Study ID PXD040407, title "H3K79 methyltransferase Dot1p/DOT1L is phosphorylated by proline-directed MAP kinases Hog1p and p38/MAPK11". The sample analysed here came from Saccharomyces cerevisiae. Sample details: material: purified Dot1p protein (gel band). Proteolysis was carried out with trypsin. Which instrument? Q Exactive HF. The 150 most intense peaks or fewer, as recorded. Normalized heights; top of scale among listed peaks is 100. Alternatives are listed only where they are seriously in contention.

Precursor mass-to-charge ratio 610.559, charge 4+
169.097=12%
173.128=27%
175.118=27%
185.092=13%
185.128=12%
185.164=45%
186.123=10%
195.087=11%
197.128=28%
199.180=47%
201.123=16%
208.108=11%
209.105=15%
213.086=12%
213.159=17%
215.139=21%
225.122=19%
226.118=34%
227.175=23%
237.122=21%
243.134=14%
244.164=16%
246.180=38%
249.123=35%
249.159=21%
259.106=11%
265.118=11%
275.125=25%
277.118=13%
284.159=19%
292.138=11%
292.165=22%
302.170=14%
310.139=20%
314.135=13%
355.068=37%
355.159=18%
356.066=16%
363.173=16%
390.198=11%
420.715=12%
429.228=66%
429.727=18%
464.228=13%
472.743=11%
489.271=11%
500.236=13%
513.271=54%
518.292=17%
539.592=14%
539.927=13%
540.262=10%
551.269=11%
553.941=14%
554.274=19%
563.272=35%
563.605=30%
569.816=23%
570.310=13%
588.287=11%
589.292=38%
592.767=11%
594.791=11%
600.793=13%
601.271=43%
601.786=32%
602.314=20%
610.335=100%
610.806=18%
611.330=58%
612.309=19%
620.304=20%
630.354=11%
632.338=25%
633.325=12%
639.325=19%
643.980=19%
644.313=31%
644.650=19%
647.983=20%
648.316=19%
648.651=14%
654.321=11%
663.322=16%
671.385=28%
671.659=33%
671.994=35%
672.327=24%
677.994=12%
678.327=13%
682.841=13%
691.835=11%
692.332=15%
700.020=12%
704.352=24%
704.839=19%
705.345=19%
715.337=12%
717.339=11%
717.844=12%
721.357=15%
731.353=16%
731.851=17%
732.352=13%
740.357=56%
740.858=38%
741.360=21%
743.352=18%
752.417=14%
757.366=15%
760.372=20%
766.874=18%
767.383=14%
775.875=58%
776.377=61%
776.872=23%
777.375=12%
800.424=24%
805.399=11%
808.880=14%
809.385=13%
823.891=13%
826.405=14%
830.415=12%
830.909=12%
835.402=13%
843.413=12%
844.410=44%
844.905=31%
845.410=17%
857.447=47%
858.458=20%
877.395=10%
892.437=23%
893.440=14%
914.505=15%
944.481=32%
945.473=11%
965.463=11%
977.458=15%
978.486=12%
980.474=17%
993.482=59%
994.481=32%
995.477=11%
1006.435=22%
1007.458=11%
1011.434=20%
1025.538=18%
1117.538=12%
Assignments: 246.180 y2, 752.417 y6, 169.097 b2, 226.118 b3, 363.173 b4, 500.236 b5, 682.841 b12^2, 740.357 b13^2, 775.875 b14^2, 844.410 b15^2, 563.272 b15^3, 965.463 b17^2, 643.980 b17^3, 208.108 b3-H2O, 731.353 b13-H2O^2, 766.874 b14-H2O^2, 835.402 b15-H2O^2, 892.437 b16-NH3^2, 292.138 internal-PGH, 563.605 b15^3 iso1, 644.313 b17^3 iso1, 644.650 b17^3 iso2, 731.851 b13-H2O^2 iso1, 732.352 b13-H2O^2 iso2, 740.858 b13^2 iso1, 741.360 b13^2 iso2, 776.377 b14^2 iso1, 776.872 b14^2 iso2, 777.375 b14^2 iso3, 844.905 b15^2 iso1, 845.410 b15^2 iso2
Possible identities:
1. APGHHHTLVREEN[+0.9840]AHLETYKV, 98%
Modified residues: deamidation on N13 | Elemental formula: C107H163N33O33 | Theoretical neutral mass: 2438.2091 Da | Matched intensity: 24% | Bonds covered: 10 of 20 | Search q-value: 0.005 | Protein match: Serine/threonine-protein kinase HRK1 (HRK1, Q08732) | Measured neutral mass: 2438.207 Da | Stretches of unproven order: A1-P2, H6-E12, L16-E17, T18-Y19, K20-V21